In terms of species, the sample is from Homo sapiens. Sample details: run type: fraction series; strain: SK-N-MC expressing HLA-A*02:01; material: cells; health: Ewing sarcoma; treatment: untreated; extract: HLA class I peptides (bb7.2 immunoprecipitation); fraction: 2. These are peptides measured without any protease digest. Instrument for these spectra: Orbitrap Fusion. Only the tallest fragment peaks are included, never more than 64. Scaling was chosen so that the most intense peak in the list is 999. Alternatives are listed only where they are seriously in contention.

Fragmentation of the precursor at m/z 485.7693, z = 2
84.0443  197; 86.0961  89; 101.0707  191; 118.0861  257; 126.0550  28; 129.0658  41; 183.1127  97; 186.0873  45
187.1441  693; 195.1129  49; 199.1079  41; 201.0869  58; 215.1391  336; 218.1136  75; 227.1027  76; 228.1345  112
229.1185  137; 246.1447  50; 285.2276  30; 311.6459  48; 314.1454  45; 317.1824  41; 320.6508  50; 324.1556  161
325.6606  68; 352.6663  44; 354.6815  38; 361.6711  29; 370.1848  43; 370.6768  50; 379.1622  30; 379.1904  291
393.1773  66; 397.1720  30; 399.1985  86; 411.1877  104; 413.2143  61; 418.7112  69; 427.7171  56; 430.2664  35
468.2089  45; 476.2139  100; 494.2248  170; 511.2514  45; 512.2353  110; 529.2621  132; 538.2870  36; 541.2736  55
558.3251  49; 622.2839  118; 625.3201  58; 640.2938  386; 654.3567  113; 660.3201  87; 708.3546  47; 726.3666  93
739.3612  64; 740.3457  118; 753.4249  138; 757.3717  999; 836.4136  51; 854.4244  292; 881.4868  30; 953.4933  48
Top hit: GQQVQIVQA
Confidence in the match: high, 90%
Other candidates: none
Elemental formula: C41H71N13O14
Precursor error: -0.3 ppm
Matched intensity: 16%
Cleavages seen: 7 of 8
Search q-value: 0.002
Protein: Nuclear transcription factor Y subunit gamma (NFYC, Q13952)
Residues: 198-206
Protein's organism: Homo sapiens
Measured neutral mass: 969.524 Da
Matched peaks:
84.0443  197 = imm(Q-NH3); 86.0961  89 = imm(L/I); 101.0707  191 = imm(Q); 118.0861  257 = n/a; 126.0550  28 = n/a; 129.0658  41 = n/a; 183.1127  97 = n/a; 186.0873  45 = b2
187.1441  693 = n/a; 195.1129  49 = n/a; 199.1079  41 = n/a; 201.0869  58 = y2-NH3; 215.1391  336 = n/a; 218.1136  75 = y2; 227.1027  76 = n/a; 228.1345  112 = n/a
229.1185  137 = n/a; 246.1447  50 = n/a; 285.2276  30 = n/a; 311.6459  48 = n/a; 314.1454  45 = b3; 317.1824  41 = y3; 320.6508  50 = n/a; 324.1556  161 = n/a
325.6606  68 = n/a; 352.6663  44 = n/a; 354.6815  38 = n/a; 361.6711  29 = n/a; 370.1848  43 = n/a; 370.6768  50 = n/a; 379.1622  30 = n/a; 379.1904  291 = n/a
393.1773  66 = n/a; 397.1720  30 = n/a; 399.1985  86 = n/a; 411.1877  104 = n/a; 413.2143  61 = b4; 418.7112  69 = n/a; 427.7171  56 = n/a; 430.2664  35 = y4
468.2089  45 = n/a; 476.2139  100 = n/a; 494.2248  170 = n/a; 511.2514  45 = n/a; 512.2353  110 = n/a; 529.2621  132 = n/a; 538.2870  36 = n/a; 541.2736  55 = b5
558.3251  49 = y5; 622.2839  118 = n/a; 625.3201  58 = n/a; 640.2938  386 = n/a; 654.3567  113 = b6; 660.3201  87 = n/a; 708.3546  47 = n/a; 726.3666  93 = n/a
739.3612  64 = n/a; 740.3457  118 = n/a; 753.4249  138 = b7; 757.3717  999 = n/a; 836.4136  51 = n/a; 854.4244  292 = n/a; 881.4868  30 = b8; 953.4933  48 = n/a
Probably mixed in: TLPPESTQV (2+, m/z 486.26): y1 118.0861, b2 215.1391, y2 246.1447, b5 538.2870, b6 625.3201, y6 660.3201, b7 726.3666, y7 757.3717, b8 854.4244